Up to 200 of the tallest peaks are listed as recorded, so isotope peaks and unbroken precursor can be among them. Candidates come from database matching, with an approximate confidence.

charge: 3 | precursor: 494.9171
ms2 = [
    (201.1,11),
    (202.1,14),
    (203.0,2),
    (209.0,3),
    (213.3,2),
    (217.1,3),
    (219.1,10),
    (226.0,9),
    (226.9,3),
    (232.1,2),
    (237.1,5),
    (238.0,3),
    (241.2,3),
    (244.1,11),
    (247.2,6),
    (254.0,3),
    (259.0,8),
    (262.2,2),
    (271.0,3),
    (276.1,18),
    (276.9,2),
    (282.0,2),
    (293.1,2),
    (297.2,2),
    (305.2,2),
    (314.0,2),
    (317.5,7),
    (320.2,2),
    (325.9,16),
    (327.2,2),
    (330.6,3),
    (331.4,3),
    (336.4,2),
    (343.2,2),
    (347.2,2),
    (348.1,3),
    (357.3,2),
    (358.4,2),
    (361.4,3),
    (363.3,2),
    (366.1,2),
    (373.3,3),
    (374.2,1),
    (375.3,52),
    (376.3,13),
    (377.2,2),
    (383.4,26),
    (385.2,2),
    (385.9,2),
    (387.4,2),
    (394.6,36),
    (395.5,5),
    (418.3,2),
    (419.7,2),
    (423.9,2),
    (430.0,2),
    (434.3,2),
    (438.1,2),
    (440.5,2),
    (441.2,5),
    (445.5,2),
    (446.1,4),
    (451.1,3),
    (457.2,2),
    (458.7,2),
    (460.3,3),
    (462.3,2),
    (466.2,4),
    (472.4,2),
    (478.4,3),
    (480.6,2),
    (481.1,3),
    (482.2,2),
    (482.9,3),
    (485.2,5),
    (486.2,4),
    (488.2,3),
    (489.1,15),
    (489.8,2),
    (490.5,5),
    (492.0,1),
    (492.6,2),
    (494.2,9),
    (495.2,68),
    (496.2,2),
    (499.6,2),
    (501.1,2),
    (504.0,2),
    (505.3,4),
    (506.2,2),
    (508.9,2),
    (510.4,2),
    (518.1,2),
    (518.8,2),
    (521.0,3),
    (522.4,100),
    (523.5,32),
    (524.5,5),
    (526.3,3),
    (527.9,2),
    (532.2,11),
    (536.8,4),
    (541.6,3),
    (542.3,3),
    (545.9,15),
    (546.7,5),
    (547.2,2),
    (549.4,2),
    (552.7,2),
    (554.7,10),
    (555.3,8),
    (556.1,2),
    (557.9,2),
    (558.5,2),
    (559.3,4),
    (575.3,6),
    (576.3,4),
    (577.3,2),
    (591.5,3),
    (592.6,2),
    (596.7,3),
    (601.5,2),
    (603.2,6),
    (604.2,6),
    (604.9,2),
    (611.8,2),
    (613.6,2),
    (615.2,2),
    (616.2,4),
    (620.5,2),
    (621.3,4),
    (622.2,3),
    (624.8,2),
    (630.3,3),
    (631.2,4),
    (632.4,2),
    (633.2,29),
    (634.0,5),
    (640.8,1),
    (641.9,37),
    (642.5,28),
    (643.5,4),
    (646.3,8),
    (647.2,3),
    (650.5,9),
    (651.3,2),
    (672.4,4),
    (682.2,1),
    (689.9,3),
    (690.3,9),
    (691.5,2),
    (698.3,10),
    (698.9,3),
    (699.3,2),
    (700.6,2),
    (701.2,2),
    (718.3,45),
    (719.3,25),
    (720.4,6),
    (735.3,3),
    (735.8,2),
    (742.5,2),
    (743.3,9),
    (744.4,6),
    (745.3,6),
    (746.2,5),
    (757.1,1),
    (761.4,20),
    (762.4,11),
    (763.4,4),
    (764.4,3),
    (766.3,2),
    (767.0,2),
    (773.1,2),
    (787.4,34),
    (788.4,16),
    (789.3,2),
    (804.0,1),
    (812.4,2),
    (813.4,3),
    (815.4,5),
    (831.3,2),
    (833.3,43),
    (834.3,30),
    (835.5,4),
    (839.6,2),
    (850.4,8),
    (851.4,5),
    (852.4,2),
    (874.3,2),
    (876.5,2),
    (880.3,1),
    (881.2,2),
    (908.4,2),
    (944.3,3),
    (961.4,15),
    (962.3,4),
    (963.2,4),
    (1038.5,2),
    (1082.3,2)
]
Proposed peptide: SLMRDDDKFVTR
Estimated confidence: 0.99
Modified residues: none | Formula: C62H103N19O21S | Error: -0.1 ppm | Matched intensity: 38% | Bond coverage: 9 of 11 | Neutral mass: 1481.729 Da | Residues whose order the peaks leave open: M3-R4, T11-R12
What each peak is: y2 at 276.1 | y3 at 375.3 | y4 at 522.4 | y5 at 650.5 | y5^2 at 325.9 | y6^2 at 383.4 | y10^2 at 641.9 | y11^2 at 698.3 | b2 at 201.1 | b4 at 488.2 | b5 at 603.2 | b6 at 718.3 | b7 at 833.3 | b8 at 961.4 | b9^2 at 554.7 | y2-NH3 at 259.0 | b9-H2O^2 at 545.9 | y3+i at 376.3 | y4+i at 523.5 | y5+i at 651.3 | b6+i at 719.3 | b8+i at 962.3

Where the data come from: Sample origin: Arabidopsis thaliana. Conditions of this sample: genotype: DCS6 overexpression (YFP tag); treatment: immunoprecipitation bait DCS6 (YFP tag). Digest: trypsin. Mass spectrometer: Orbitrap Fusion. Fragmentation method: HCD. Expect fragment mass errors of up to 0.5 m/z.